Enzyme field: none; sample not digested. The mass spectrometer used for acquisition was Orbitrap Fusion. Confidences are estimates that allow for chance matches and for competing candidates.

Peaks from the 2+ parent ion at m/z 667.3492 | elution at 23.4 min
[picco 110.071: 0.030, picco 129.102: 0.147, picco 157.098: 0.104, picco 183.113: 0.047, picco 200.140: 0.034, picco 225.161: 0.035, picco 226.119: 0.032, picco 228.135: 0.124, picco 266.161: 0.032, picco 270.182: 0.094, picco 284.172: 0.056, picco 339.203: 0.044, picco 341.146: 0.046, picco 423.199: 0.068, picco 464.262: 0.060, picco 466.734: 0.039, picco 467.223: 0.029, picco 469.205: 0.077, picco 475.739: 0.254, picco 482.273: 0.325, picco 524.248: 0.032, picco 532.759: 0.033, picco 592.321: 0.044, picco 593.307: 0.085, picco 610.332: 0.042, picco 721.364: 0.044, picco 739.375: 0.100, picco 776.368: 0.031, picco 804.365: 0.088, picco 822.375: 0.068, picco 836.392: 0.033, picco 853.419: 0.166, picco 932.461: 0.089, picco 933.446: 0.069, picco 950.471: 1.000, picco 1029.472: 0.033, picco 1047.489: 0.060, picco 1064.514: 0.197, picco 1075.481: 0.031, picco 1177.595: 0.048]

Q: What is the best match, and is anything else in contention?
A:
#1 GVLNPNEQPTHK (prob. 99%)

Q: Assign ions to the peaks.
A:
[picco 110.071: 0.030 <imm H>, picco 129.102: 0.147 <a2>, picco 157.098: 0.104 <b2>, picco 183.113: 0.047 <?>, picco 200.140: 0.034 <int(LN-CO)>, picco 225.161: 0.035 <?>, picco 226.119: 0.032 <int(QP)>, picco 228.135: 0.124 <int(LN)>, picco 266.161: 0.032 <y2-H2O>, picco 270.182: 0.094 <b3>, picco 284.172: 0.056 <y2>, picco 339.203: 0.044 <?>, picco 341.146: 0.046 <int(PNE)>, picco 423.199: 0.068 <?>, picco 464.262: 0.060 <y4-H2O>, picco 466.734: 0.039 <y8-H2O++>, picco 467.223: 0.029 <y8-NH3++>, picco 469.205: 0.077 <int(PNEQ)>, picco 475.739: 0.254 <y8++>, picco 482.273: 0.325 <y4>, picco 524.248: 0.032 <y9-NH3++>, picco 532.759: 0.033 <y9++>, picco 592.321: 0.044 <y5-H2O>, picco 593.307: 0.085 <y5-NH3>, picco 610.332: 0.042 <y5>, picco 721.364: 0.044 <y6-H2O>, picco 739.375: 0.100 <y6>, picco 776.368: 0.031 <?>, picco 804.365: 0.088 <?>, picco 822.375: 0.068 <?>, picco 836.392: 0.033 <y7-NH3>, picco 853.419: 0.166 <y7>, picco 932.461: 0.089 <?>, picco 933.446: 0.069 <y8-NH3>, picco 950.471: 1.000 <y8>, picco 1029.472: 0.033 <?>, picco 1047.489: 0.060 <y9-NH3>, picco 1064.514: 0.197 <y9>, picco 1075.481: 0.031 <?>, picco 1177.595: 0.048 <y10>]

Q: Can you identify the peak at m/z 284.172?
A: Ion y2 is the peak at m/z 284.172: the last 2 residues (HK), charge 1+.

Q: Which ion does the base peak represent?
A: At m/z 950.471: y8, corresponding to the last 8 residues (PNEQPTHK), charge 1+.

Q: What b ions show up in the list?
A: b2 and b3.

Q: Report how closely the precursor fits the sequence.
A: The calculated m/z equals 667.3466; accordingly, the error equals +3.9 ppm.